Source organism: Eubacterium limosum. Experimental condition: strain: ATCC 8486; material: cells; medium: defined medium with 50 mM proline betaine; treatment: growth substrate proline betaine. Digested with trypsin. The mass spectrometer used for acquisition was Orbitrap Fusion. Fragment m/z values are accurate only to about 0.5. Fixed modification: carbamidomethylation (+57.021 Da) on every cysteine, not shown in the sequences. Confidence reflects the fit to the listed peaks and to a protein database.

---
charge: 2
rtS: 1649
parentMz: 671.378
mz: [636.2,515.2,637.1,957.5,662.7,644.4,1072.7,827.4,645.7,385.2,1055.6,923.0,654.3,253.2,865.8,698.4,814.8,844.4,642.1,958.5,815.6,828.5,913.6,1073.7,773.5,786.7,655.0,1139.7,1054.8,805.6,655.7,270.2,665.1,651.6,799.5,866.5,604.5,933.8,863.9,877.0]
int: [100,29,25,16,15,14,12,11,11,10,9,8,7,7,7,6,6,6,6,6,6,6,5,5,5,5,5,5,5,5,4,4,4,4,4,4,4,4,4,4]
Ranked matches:
- IRDLAEELNLR (firm)
Modified residues: none | Monoisotopic mass: 1340.7412 Da | Explained intensity: 38% | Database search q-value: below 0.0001 | Taxon: Eubacterium limosum
Matched peaks:
* 515.2 = y4
* 957.5 = y8
* 644.4 = y5
* 1072.7 = y9
* 827.4 = b7
* 385.2 = b3
* 1055.6 = y9-NH3
* 253.2 = b2-NH3
* 698.4 = b6
* 844.4 = y7
* 958.5 = y8 iso1
* 828.5 = b7 iso1
* 1073.7 = y9 iso1
* 773.5 = y6
* 1139.7 = a10
* 799.5 = a7